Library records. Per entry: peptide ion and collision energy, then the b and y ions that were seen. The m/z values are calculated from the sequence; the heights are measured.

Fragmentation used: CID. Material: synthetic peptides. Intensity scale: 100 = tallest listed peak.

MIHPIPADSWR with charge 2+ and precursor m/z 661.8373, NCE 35
mass=941.484, height=100 y8
mass=539.775, height=58 y9++
mass=382.191, height=40 b3
mass=731.347, height=17 y6
mass=448.230, height=9 y3
mass=592.328, height=8 b5
mass=875.444, height=7 b8
mass=844.431, height=4 y7
mass=1078.543, height=2 y9
mass=471.246, height=2 y8++
mass=366.177, height=1 y6++
mass=596.317, height=1 y10++
mass=479.243, height=1 b4
mass=634.294, height=1 y5
mass=962.476, height=1 b9
mass=1148.556, height=1 b10
mass=574.781, height=1 b10++
mass=563.257, height=1 y4
mass=760.417, height=1 b7
mass=245.132, height=1 b2
mass=361.198, height=1 y2
mass=689.380, height=1 b6
mass=422.719, height=1 y7++
mass=1191.627, height=1 y10
mass=317.651, height=1 y5++
mass=380.712, height=1 b7++
mass=345.194, height=1 b6++

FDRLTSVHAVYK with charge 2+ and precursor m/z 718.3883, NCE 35
mass=563.804, height=100 b10++
mass=514.270, height=96 b9++
mass=1126.600, height=65 b10
mass=587.341, height=57 y10++
mass=645.336, height=46 b11++
mass=478.751, height=42 b8++
mass=1027.532, height=25 b9
mass=617.341, height=24 y5
mass=819.436, height=24 b7
mass=310.176, height=23 y2
mass=956.495, height=19 b8
mass=644.854, height=15 y11++
mass=480.282, height=15 y4
mass=409.245, height=12 y3
mass=1289.664, height=10 b11
mass=1288.701, height=9 y11
mass=633.336, height=8 b5
mass=904.489, height=8 y8
mass=1017.573, height=8 y9
mass=419.204, height=7 b3
mass=803.441, height=6 y7
mass=532.288, height=5 b4
mass=402.224, height=4 y7++
mass=410.222, height=3 b7++
mass=263.103, height=2 b2
mass=509.290, height=2 y9++
mass=1173.674, height=1 y10
mass=720.367, height=1 b6

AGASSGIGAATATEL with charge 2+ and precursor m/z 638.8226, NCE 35
mass=605.314, height=100 y6
mass=672.331, height=95 b9
mass=733.373, height=84 y8
mass=544.273, height=78 b7
mass=743.368, height=62 b10
mass=534.277, height=61 y5
mass=1016.501, height=35 b13
mass=1145.543, height=35 b14
mass=915.453, height=33 b12
mass=844.416, height=30 b11
mass=601.294, height=25 b8
mass=433.229, height=21 y4
mass=362.192, height=16 y3
mass=990.510, height=16 y11
mass=903.478, height=14 y10
mass=676.351, height=12 y7
mass=261.145, height=12 y2
mass=1077.542, height=9 y12
mass=846.457, height=8 y9
mass=374.167, height=6 b5
mass=287.135, height=5 b4
mass=431.188, height=3 b6
mass=200.103, height=2 b3
mass=1148.579, height=1 y13

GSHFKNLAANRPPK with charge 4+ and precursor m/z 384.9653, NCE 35
mass=377.222, height=100 y7++
mass=464.933, height=54 y12+++
mass=419.247, height=41 y11+++
mass=490.785, height=34 y9++
mass=433.764, height=32 y8++
mass=327.526, height=28 y9+++
mass=370.224, height=28 y10+++
mass=341.703, height=23 y6++
mass=431.899, height=22 b12+++
mass=399.548, height=19 b11+++
mass=336.167, height=14 b6++
mass=557.283, height=13 b5
mass=428.227, height=13 b8++
mass=493.944, height=12 y13+++
mass=429.188, height=12 b4
mass=282.120, height=10 b3
mass=520.767, height=10 b10++
mass=341.218, height=9 y3
mass=463.746, height=9 b9++
mass=464.249, height=8 b13+++
mass=279.145, height=8 b5++
mass=392.709, height=7 b7++
mass=682.399, height=7 y6
mass=611.362, height=6 y5
mass=228.138, height=5 y6+++
mass=147.113, height=5 y1
mass=347.514, height=5 b10+++
mass=753.437, height=4 y7
mass=306.185, height=4 y5++
mass=145.061, height=4 b2
mass=244.166, height=3 y2
mass=289.512, height=3 y8+++
mass=497.319, height=2 y4
mass=628.367, height=2 y11++
mass=671.326, height=2 b6
mass=171.113, height=2 y3++
mass=251.817, height=2 y7+++
mass=285.821, height=2 b8+++
mass=309.500, height=2 b9+++
mass=249.163, height=1 y4++
mass=215.098, height=1 b4++
mass=141.563, height=1 b3++
mass=186.433, height=1 b5+++
mass=647.344, height=1 b12++
mass=262.142, height=1 b7+++
mass=866.521, height=1 y8
mass=784.410, height=1 b7
mass=166.445, height=1 y4+++
mass=204.459, height=1 y5+++
mass=224.447, height=1 b6+++
mass=740.413, height=1 y13++
mass=122.586, height=1 y2++
mass=855.447, height=1 b8
mass=1040.527, height=1 b10

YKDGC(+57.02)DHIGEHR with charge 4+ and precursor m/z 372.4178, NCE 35
mass=441.867, height=100 y11+++
mass=399.168, height=86 y10+++
mass=432.210, height=41 y7++
mass=498.242, height=33 y4
mass=512.225, height=29 y8++
mass=250.133, height=21 y6+++
mass=312.178, height=21 y2
mass=306.167, height=21 y5++
mass=540.736, height=18 y9++
mass=438.669, height=17 b7++
mass=598.249, height=15 y10++
mass=292.166, height=13 b2
mass=341.819, height=10 y8+++
mass=330.476, height=9 b8+++
mass=175.119, height=9 y1
mass=407.193, height=8 b3
mass=349.484, height=7 b9+++
mass=156.593, height=7 y2++
mass=611.326, height=7 y5
mass=588.243, height=6 b10++
mass=523.722, height=5 b9++
mass=249.625, height=5 y4++
mass=374.696, height=5 y6++
mass=288.475, height=4 y7+++
mass=739.272, height=3 b6
mass=464.214, height=2 b4
mass=495.211, height=1 b8++
mass=232.611, height=1 b4++
mass=748.385, height=1 y6
mass=624.245, height=1 b5
mass=876.331, height=1 b7
mass=204.100, height=1 b3++
mass=204.447, height=1 y5+++
mass=221.114, height=1 y3++
mass=863.412, height=1 y7
mass=1023.443, height=1 y8
mass=989.415, height=1 b8
mass=166.752, height=1 y4+++

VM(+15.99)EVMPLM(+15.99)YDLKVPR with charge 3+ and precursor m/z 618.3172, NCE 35
mass=803.920, height=100 y13++
mass=739.399, height=30 y12++
mass=689.865, height=24 y11++
mass=624.344, height=10 y10++
mass=376.154, height=7 b3
mass=877.438, height=7 y14++
mass=475.222, height=7 b4
mass=247.111, height=6 b2
mass=606.263, height=5 b5
mass=612.419, height=5 y5
mass=575.818, height=4 y9++
mass=371.240, height=3 y3
mass=890.509, height=3 y7
mass=272.172, height=2 y2
mass=519.276, height=2 y8++
mass=306.713, height=2 y5++
mass=499.335, height=2 y4
mass=445.758, height=1 y7++
mass=727.446, height=1 y6
mass=816.399, height=1 b7
mass=1241.525, height=1 b10
mass=963.435, height=1 b8
mass=791.390, height=1 b13++
mass=364.227, height=1 y6++
mass=1037.545, height=1 y8
mass=175.119, height=1 y1
mass=250.171, height=1 y4++
mass=1247.682, height=1 y10
mass=703.315, height=1 b6
mass=1354.609, height=1 b11
mass=1150.629, height=1 y9
mass=1126.498, height=1 b9
mass=1482.704, height=1 b12

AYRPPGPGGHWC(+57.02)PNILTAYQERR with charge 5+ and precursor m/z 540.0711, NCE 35
mass=518.780, height=100 y8++
mass=462.238, height=90 y7++
mass=774.352, height=48 b14++
mass=830.894, height=39 b15++
mass=685.671, height=39 y17+++
mass=668.804, height=34 b12++
mass=653.320, height=33 y16+++
mass=642.336, height=26 b6
mass=516.570, height=25 b14+++
mass=575.322, height=23 y9++
mass=680.870, height=21 y11++
mass=554.265, height=19 b15+++
mass=704.678, height=16 y18+++
mass=321.672, height=14 b6++
mass=411.714, height=10 y6++
mass=446.205, height=10 b12+++
mass=454.249, height=9 y11+++
mass=383.884, height=9 y9+++
mass=649.321, height=8 b18+++
mass=569.619, height=8 y13+++
mass=507.593, height=8 y12+++
mass=235.108, height=8 b2
mass=495.749, height=8 b10++
mass=615.306, height=7 y14+++
mass=625.642, height=6 b17+++
mass=588.789, height=6 b11++
mass=591.960, height=5 b16+++
mass=488.262, height=5 b4
mass=391.209, height=5 b3
mass=737.029, height=4 y19+++
mass=346.189, height=4 y8+++
mass=376.196, height=4 y5++
mass=632.344, height=4 y10++
mass=370.198, height=4 b7++
mass=460.263, height=3 y3
mass=427.219, height=3 b9++
mass=166.114, height=3 y2++
mass=739.389, height=3 b7
mass=760.886, height=3 y12++
mass=308.495, height=3 y7+++
mass=634.313, height=3 y15+++
mass=822.422, height=2 y6
mass=330.835, height=2 b10+++
mass=331.220, height=2 y2
mass=703.676, height=2 b19+++
mass=746.362, height=2 b20+++
mass=853.925, height=2 y13++
mass=478.556, height=2 b13+++
mass=789.376, height=2 b21+++
mass=392.861, height=2 b11+++
mass=244.634, height=2 b4++
mass=398.709, height=2 b8++
mass=230.635, height=2 y3++
mass=585.314, height=2 b5
mass=887.436, height=2 b16++
mass=796.410, height=2 b8
mass=751.385, height=1 y5
mass=421.898, height=1 y10+++
mass=175.119, height=1 y1
mass=196.779, height=1 y4+++
mass=294.664, height=1 y4++
mass=821.413, height=1 y21+++
mass=251.133, height=1 y5+++
mass=1055.010, height=1 b19++
mass=923.469, height=1 y7
mass=196.108, height=1 b3++
mass=922.455, height=1 y14++
mass=1119.039, height=1 b20++

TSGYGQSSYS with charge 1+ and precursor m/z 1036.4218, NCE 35
mass=931.379, height=100 b9
mass=848.342, height=70 y8
mass=628.257, height=55 y6
mass=768.316, height=29 b8
mass=594.252, height=26 b6
mass=791.321, height=24 y7
mass=681.284, height=19 b7
mass=571.236, height=18 y5
mass=935.374, height=6 y9
mass=443.177, height=4 y4
mass=466.193, height=2 b5
mass=409.172, height=2 b4
mass=356.145, height=1 y3